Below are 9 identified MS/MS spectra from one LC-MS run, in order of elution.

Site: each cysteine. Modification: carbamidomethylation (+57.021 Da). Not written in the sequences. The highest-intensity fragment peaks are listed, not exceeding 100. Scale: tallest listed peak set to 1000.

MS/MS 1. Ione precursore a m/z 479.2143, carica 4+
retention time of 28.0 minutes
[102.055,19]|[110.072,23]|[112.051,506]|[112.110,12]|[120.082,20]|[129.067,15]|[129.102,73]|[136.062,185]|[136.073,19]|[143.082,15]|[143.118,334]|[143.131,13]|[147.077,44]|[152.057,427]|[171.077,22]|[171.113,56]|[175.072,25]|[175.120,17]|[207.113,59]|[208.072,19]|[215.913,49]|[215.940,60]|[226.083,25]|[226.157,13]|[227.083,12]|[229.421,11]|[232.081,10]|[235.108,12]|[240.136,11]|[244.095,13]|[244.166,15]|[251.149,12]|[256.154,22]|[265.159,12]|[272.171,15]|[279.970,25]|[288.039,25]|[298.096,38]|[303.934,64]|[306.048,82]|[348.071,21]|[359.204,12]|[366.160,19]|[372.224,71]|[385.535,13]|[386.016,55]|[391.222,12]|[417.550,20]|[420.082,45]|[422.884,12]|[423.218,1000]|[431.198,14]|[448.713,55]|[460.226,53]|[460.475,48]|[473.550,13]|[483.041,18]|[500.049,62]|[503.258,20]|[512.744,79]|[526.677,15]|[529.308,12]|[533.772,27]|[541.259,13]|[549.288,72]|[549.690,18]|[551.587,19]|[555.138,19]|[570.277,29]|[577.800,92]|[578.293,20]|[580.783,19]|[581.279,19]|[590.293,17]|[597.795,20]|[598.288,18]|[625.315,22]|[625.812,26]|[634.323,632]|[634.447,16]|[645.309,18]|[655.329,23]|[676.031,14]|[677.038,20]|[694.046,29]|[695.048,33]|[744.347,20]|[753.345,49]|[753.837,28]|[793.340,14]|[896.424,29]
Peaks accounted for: y1+ +R at 175.120, y2+ +P at 272.171, y4+ +EK at 529.308, y4++ at 265.159, y10++ at 580.783, y11++ +E at 645.309, y12+++ +E at 473.550, y13++ +S at 753.345, y14+++ +F at 551.587, b2+ +SS at 175.072, y4-H2O++ at 256.154, y13-H2O++ at 744.347, b3-H2O+ at 244.095, a2+ at 147.077, E immonium at 102.055, F immonium at 120.082
Candidate: SSSFSEEKGESDDEKPR
Assignment confidence: 90%
Calculated monoisotopic mass: 1912.8286 Da | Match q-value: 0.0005

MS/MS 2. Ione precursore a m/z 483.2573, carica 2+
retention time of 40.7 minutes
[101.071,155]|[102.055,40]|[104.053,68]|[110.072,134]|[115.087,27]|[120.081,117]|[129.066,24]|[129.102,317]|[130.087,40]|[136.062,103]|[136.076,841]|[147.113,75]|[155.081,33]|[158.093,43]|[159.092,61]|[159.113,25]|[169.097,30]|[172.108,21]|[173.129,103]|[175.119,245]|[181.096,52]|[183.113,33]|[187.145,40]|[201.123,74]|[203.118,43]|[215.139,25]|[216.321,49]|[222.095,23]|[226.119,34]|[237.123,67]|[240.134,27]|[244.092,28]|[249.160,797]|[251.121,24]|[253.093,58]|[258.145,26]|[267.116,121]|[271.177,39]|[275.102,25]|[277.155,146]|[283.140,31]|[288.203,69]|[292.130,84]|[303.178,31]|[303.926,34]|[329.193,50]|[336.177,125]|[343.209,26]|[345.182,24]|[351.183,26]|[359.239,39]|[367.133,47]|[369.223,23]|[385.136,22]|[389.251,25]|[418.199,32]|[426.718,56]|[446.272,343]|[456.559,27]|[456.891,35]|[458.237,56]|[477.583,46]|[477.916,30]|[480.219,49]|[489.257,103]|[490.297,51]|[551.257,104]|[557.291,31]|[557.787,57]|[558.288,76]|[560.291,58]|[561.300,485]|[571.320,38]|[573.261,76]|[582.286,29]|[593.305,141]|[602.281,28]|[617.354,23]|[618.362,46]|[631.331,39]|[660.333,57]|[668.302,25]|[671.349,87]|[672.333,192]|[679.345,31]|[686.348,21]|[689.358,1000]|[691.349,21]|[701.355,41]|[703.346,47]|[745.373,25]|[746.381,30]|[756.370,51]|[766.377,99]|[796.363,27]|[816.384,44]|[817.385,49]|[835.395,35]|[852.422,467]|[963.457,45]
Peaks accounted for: y1+ +R at 175.119, y2+ +L at 288.203, y3+ +A at 359.239, y4+ +S at 446.272, y5+ +D at 561.300, y6+ +Q at 689.358, y6++ at 345.182, y7+ +Y at 852.422, y7++ at 426.718, b2+ +IY at 277.155, y1-NH3+ at 158.093, y2-NH3+ at 271.177, y6-H2O+ at 671.349, y6-NH3+ at 672.333, y6-H2O++ at 336.177, y7-NH3+ at 835.395, y7-NH3++ at 418.199, a2+ at 249.160, int(QD) at 244.092, int(YQ) at 292.130, Q immonium at 101.071, Y immonium at 136.076
Candidate: IYQDSALR
Assignment confidence: 99%
Calculated monoisotopic mass: 964.4978 Da | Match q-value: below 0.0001
Probably mixed in: DNHLAPGQQTTLR (3+), giving b3+ at 367.133, y3+ at 389.251, b4+ at 480.219, y4+ at 490.297, b5+ at 551.257, y5+ at 618.362

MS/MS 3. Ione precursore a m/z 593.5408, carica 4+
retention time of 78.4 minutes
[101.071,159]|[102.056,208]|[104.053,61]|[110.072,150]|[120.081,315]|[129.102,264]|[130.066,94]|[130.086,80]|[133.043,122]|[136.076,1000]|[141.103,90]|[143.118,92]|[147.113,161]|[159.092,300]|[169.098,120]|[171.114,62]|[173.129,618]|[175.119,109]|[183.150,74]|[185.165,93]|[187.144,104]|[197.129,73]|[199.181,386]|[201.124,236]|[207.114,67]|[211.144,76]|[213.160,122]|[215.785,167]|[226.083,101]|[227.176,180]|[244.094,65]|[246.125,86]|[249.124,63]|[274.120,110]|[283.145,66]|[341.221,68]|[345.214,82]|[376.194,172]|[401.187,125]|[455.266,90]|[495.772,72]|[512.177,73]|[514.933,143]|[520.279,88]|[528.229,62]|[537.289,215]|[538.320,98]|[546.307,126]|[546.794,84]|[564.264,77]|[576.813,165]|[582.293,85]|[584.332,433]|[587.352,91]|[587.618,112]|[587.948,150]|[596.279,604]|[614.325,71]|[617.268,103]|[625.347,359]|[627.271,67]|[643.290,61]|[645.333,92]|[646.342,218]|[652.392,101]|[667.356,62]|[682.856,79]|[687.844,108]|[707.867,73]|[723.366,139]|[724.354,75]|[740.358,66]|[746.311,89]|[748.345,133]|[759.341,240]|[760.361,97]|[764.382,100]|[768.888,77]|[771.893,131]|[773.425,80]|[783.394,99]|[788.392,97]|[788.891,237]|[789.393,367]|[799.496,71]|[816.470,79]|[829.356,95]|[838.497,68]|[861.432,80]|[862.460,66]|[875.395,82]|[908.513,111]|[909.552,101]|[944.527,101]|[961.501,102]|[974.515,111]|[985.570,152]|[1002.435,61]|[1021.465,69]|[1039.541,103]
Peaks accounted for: y1+ +K at 147.113, y6+ at 646.342, y7+ +H at 783.394, y10+++ +ETI at 376.194, y11++ +T at 614.325, y12++ +F at 687.844, y13++ +A at 723.366, y14++ +P at 771.893, y14+++ at 514.933, b6+ at 643.290, b7+ +W at 829.356, y1-H2O+ at 129.102, y1-NH3+ at 130.086, b5-H2O+ at 528.229, a2+ at 207.114, E immonium at 102.056, H immonium at 110.072, F immonium at 120.081, Y immonium at 136.076, W immonium at 159.092
Candidate: YAHSSPWPAFTETIHPDSVTK
Assignment confidence: 90%
Calculated monoisotopic mass: 2370.1281 Da | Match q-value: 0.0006

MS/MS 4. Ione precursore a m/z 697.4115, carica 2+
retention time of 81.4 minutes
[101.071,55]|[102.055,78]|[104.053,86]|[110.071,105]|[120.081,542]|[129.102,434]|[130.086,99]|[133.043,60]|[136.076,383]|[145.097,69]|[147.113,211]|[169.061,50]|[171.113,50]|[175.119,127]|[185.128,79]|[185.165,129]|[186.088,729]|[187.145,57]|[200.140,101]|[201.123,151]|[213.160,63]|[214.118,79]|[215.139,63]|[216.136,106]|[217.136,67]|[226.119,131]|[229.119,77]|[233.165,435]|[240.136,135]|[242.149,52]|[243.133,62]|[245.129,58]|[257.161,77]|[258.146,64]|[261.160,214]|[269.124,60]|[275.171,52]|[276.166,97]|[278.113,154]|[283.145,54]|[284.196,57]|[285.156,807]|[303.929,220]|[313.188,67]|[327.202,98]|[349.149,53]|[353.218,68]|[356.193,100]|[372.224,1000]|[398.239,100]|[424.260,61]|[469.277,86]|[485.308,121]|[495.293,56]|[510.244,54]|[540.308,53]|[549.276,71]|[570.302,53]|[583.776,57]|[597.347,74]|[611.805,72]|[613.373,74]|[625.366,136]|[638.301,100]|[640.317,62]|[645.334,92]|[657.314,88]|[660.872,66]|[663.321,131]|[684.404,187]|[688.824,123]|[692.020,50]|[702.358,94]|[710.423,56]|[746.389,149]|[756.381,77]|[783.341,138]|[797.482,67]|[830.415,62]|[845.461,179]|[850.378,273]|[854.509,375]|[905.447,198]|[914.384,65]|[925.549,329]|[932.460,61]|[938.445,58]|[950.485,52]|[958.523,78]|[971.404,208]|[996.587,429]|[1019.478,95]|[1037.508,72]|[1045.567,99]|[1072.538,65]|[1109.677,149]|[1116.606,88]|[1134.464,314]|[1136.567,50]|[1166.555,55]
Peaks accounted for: y1+ +K at 147.113, y2+ +Q at 275.171, y3+ +P at 372.224, y4+ +I at 485.308, y5+ +Q at 613.373, y6+ +A at 684.404, y7+ +L at 797.482, y8+ +G at 854.509, y9+ +A at 925.549, y10+ +A at 996.587, y11+ +I at 1109.677, b2+ +AN at 186.088, b3+ +V at 285.156, b4+ +I at 398.239, b5+ +A at 469.277, b6+ +A at 540.308, b8+ +GL at 710.423, y1-H2O+ at 129.102, y1-NH3+ at 130.086, y2-NH3+ at 258.146, b2-NH3+ at 169.061, a3+ at 257.161, int(AGL) at 242.149, int(VIA) at 284.196, int(LAQ) at 313.188, int(NVI) at 327.202, Q immonium at 101.071
Candidate: ANVIAAGLAQIPQK
Assignment confidence: 99%
Calculated monoisotopic mass: 1392.8089 Da | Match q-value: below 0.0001
Probably mixed in: LFYGMSSEMAMK (2+), giving b2+ at 261.160, y7+ at 783.341, y8+ at 914.384, y9+ at 971.404, y10+ at 1134.464

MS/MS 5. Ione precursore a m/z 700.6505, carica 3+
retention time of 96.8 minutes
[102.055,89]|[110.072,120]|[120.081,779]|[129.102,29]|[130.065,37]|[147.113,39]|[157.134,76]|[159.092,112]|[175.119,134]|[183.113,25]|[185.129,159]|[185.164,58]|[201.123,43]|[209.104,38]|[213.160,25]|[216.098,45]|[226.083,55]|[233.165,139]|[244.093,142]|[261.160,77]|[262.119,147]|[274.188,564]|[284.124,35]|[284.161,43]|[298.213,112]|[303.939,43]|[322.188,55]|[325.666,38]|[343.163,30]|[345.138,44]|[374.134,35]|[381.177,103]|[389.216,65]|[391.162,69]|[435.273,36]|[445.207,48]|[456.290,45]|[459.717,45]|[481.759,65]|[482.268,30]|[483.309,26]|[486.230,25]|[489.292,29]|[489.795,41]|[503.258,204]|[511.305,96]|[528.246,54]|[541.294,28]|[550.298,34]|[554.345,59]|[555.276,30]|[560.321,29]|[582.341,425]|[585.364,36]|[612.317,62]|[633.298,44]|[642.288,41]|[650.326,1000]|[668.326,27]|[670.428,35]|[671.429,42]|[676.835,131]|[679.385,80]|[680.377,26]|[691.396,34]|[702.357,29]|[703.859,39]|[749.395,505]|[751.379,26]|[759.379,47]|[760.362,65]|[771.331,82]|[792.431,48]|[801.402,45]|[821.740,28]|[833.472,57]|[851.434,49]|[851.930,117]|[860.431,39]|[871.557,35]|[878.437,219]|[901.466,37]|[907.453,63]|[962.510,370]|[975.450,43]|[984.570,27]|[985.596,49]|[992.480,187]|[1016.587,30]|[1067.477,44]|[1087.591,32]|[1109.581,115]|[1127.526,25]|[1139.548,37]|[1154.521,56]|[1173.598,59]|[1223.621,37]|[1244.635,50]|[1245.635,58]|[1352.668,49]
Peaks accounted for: y1+ +R at 175.119, y2+ +F at 322.188, y3+ +I at 435.273, y4+ +D at 550.298, y6+ +LE at 792.431, y7+ +D at 907.453, y8+ +C at 1067.477, y9+ +S at 1154.521, E immonium at 102.055, H immonium at 110.072, F immonium at 120.081, W immonium at 159.092
Candidate: HMKEYAWSCDLEDIFR
Assignment confidence: 99%
Calculated monoisotopic mass: 2098.9241 Da | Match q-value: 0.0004

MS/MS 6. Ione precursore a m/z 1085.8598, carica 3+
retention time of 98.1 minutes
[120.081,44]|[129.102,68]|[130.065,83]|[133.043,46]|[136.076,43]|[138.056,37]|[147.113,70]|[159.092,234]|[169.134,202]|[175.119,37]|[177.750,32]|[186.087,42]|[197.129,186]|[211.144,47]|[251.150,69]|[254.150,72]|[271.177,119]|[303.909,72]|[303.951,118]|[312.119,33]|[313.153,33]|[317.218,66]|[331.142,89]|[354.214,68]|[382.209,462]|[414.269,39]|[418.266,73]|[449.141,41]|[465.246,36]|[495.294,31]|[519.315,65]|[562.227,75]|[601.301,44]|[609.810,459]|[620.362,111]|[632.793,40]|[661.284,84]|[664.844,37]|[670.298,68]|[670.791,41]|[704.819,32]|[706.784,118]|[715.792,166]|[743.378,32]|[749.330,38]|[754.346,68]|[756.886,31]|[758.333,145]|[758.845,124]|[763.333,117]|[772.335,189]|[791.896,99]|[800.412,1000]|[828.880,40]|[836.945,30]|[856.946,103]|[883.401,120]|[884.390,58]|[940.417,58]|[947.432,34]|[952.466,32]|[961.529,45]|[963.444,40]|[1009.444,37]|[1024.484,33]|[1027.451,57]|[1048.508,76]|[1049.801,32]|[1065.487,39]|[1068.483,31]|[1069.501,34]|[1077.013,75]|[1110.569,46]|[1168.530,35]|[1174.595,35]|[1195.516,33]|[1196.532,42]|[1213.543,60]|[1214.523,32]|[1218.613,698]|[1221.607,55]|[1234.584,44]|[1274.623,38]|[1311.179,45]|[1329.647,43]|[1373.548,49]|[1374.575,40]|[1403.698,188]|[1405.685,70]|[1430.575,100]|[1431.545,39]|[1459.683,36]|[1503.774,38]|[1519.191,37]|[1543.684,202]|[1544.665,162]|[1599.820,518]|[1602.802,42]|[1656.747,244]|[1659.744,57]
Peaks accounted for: y1+ +K at 147.113, y3+ +GL at 317.218, y4+ +T at 418.266, y5+ +T at 519.315, y6+ +T at 620.362, y9+ +NQV at 961.529, y11+ +PC at 1218.613, y11++ at 609.810, y13+ +GQ at 1403.698, y15+ +PV at 1599.820, y15++ at 800.412, y16++ +I at 856.946, b2+ +LH at 251.150, b4+ +VD at 465.246, b7+ +TGM at 754.346, b8+ +E at 883.401, b9+ +G at 940.417, b10+ +S at 1027.451, b11+ +W at 1213.543, b12+ +C at 1373.548, b13+ +G at 1430.575, b13++ at 715.792, b14+ +L at 1543.684, b14++ at 772.335, b15+ +I at 1656.747, b15++ at 828.880, y1-H2O+ at 129.102, y11-NH3++ at 601.301, y12-NH3+ at 1329.647, y12-H2O++ at 664.844, y14-NH3++ at 743.378, y15-NH3++ at 791.896, b10-H2O+ at 1009.444, b11-H2O+ at 1195.516, b13-H2O++ at 706.784, b14-H2O++ at 763.333, b22-NH3++ at 1196.532, int(PV-CO) at 169.134, int(GQ) at 186.087, int(PV) at 197.129, int(IP) at 211.144, int(PVG) at 254.150, int(GSW) at 331.142, int(PVGQ) at 382.209, C(cam) immonium at 133.043, W immonium at 159.092
Candidate: LHVDTGMEGSWCGLIPVGQPCNQVTTTGLK
Assignment confidence: 99%
Calculated monoisotopic mass: 3254.5522 Da | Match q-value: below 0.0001

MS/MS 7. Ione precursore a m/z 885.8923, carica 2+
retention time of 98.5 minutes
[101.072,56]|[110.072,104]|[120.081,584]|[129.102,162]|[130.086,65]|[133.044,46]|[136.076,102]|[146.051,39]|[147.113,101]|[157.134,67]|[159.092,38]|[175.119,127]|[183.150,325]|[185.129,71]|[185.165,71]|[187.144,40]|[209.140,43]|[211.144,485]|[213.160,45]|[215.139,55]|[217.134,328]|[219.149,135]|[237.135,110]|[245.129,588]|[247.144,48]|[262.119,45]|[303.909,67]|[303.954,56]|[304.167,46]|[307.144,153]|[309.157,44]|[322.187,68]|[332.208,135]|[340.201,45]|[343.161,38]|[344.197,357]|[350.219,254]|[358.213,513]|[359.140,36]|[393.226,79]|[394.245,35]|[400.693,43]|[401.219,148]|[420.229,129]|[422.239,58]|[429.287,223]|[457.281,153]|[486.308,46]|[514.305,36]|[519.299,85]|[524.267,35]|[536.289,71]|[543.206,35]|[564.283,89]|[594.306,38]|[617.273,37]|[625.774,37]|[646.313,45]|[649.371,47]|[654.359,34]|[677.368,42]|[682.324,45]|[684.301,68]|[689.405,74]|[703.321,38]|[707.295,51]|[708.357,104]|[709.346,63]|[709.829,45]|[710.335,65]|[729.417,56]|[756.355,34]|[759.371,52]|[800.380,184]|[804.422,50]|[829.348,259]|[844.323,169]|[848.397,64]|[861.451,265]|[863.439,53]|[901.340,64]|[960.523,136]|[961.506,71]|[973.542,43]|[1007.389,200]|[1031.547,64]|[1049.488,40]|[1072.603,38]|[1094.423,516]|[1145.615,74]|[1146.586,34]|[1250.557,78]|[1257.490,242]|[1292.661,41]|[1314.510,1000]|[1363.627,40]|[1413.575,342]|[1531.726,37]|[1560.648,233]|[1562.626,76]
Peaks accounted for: y1+ +R at 175.119, y2+ +F at 322.187, y3+ +A at 393.226, y4+ +M at 524.267, y5+ +C at 684.301, y6+ +C at 844.323, y7+ +Y at 1007.389, y8+ +S at 1094.423, y9+ +Y at 1257.490, y10+ +G at 1314.510, y11+ +V at 1413.575, y11++ at 707.295, y12+ +F at 1560.648, y13++ +P at 829.348, b2+ +LP at 211.144, b3+ +F at 358.213, b4+ +V at 457.281, b5+ +G at 514.305, b6+ +Y at 677.368, b3-H2O+ at 340.201, a2+ at 183.150, a4+ at 429.287, a5+ at 486.308, a6+ at 649.371, int(PF-CO) at 217.134, int(FV-CO) at 219.149, int(PF) at 245.129, int(FV) at 247.144, int(FVG) at 304.167, int(PFV) at 344.197, int(PFVG) at 401.219, int(PFVGY) at 564.283, F immonium at 120.081, C(cam) immonium at 133.044, Y immonium at 136.076
Candidate: LPFVGYSYCCMAFR
Assignment confidence: 99%
Calculated monoisotopic mass: 1769.7728 Da | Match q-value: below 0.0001

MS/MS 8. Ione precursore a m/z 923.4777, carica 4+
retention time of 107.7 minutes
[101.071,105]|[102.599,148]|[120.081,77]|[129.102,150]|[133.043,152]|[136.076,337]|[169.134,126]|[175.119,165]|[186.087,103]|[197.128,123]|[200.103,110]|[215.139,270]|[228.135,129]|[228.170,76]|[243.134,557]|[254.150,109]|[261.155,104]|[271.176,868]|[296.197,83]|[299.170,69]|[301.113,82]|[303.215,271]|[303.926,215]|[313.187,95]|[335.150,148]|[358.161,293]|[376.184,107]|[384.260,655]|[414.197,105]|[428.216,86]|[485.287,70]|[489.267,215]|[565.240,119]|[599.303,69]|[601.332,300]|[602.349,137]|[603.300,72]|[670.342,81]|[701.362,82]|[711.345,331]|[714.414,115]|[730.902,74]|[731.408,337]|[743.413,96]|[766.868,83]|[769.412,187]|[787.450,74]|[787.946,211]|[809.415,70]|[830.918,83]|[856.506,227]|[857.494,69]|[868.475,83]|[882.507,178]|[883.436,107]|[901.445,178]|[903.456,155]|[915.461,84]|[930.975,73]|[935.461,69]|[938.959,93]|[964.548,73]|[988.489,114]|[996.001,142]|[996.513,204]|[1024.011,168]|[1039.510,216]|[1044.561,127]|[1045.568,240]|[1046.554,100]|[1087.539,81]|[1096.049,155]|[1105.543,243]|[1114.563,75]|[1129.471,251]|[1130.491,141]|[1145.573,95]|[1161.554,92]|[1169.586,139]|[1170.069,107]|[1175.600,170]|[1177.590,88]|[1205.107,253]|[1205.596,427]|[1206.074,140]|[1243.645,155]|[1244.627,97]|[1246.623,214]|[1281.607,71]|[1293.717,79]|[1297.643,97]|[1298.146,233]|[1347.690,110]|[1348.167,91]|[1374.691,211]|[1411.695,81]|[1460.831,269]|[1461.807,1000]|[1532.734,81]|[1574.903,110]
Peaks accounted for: y1+ +R at 175.119, y5+ at 601.332, y6+ +L at 714.414, y8+ +HL at 964.548, y13++ at 809.415, y15++ +GM at 903.456, y16++ +A at 938.959, y17++ +N at 996.001, y18++ +S at 1039.510, y19++ +I at 1096.049, y20++ +V at 1145.573, y22++ +PV at 1243.645, b7+ at 769.412, b8+ +I at 882.507, b9+ +Y at 1045.568, b10+ +C at 1205.596, b10++ at 603.300, b12++ +PV at 701.362, y11-NH3++ at 670.342, y19-NH3++ at 1087.539, int(PVV) at 296.197, int(GQEL) at 428.216, Q immonium at 101.071, F immonium at 120.081, C(cam) immonium at 133.043, Y immonium at 136.076
Candidate: KGQELVNIYCPVVISNAGMFNTYQHLLPETVR
Assignment confidence: 90%
Calculated monoisotopic mass: 3689.8698 Da | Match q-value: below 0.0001

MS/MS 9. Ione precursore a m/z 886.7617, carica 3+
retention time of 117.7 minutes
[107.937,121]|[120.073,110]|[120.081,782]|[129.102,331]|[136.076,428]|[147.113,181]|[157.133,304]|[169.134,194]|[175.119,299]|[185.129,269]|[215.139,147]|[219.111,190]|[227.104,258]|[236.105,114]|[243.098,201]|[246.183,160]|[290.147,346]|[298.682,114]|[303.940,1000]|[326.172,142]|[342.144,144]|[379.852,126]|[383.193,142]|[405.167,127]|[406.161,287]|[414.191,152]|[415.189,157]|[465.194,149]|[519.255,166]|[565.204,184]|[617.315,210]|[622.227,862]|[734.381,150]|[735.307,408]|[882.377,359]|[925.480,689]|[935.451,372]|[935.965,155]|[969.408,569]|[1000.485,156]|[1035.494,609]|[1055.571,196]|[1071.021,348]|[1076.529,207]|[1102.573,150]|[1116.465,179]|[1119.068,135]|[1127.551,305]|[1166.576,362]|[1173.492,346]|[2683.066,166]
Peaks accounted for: y1+ +R at 175.119, y2+ +D at 290.147, y3+ +D at 405.167, y4+ +C at 565.204, y5+ +G at 622.227, y6+ +L at 735.307, y7+ +F at 882.377, y8+ +S at 969.408, y9+ +F at 1116.465, y10+ +G at 1173.492, b2+ +AI at 185.129, b9+ at 1055.571, b20++ at 1127.551, b13-H2O++ at 734.381, a2+ at 157.133, F immonium at 120.081
Candidate: AITPLHQFFLDTTGFSFLGCDDR
Assignment confidence: 99%
Calculated monoisotopic mass: 2657.2584 Da | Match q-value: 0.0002

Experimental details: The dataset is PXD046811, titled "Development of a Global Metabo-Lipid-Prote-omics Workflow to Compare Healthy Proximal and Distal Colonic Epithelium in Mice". This one is from Mus musculus. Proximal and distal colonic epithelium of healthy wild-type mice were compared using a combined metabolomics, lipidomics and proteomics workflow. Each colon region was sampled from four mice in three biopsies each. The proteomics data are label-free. Conditions of this sample: genotype: wild type; health: healthy. enzyme=trypsin. Instrument = Q Exactive HF-X; fragmentation = HCD.